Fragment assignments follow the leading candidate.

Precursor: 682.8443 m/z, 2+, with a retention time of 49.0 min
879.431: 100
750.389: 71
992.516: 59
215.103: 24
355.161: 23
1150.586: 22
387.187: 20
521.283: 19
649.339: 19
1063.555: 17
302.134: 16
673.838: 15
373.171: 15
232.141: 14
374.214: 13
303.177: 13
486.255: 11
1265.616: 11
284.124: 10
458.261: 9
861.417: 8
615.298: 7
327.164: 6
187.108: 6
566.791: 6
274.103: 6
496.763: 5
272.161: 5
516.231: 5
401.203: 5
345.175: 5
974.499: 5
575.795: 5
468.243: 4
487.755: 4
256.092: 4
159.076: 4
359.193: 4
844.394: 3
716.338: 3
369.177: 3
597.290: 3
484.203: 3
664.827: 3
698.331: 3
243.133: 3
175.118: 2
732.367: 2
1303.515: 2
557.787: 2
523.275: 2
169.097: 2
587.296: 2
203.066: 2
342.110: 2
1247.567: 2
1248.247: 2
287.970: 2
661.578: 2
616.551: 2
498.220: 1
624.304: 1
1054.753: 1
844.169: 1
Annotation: 175.118 y1, 232.141 y2, 303.177 y3, 374.214 y4, 521.283 y5, 649.339 y6, 750.389 y7, 879.431 y8, 992.516 y9, 496.763 y9²⁺, 1063.555 y10, 1150.586 y11, 575.795 y11²⁺, 1265.616 y12, 215.103 b2, 302.134 b3, 373.171 b4, 486.255 b5, 615.298 b6, 861.417 y8-H2O, 974.499 y9-H2O, 487.755 y9-H2O²⁺, 523.275 y10-H2O²⁺, 566.791 y11-H2O²⁺, 624.304 y12-H2O²⁺, 284.124 b3-H2O, 355.161 b4-H2O, 468.243 b5-H2O, 597.290 b6-H2O, 698.331 b7-H2O, 187.108 a2, 345.175 a4, 458.261 a5, 673.838 p-H2O²⁺, 159.076 internal-SA, 203.066 internal-DS, 243.133 internal-LE, 256.092 internal-DSA-H2O, 272.161 internal-SAL, 274.103 internal-DSA, 387.187 internal-DSAL, 401.203 internal-SALE
Candidates, best first:
- VDSALETQFAAGR | 99%
Formula: C58H93N17O21
Error: +0.6 ppm
Cleavages seen: 12 of 12
Stretches of unproven order: none

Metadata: Source organism: Schizosaccharomyces pombe. Conditions of this sample: strain: h- cwf28-TAP::KanMX4; genotype: Cwf28 C-terminally TAP-tagged; material: tandem affinity purification eluate from cells; treatment: bait: Cwf28-TAP; medium: YE + 5S, 32 °C; extract: tandem affinity purification, tryptic digest. The digestion used trypsin. Instrument used: LTQ Orbitrap Elite. Fragmentation used: HCD.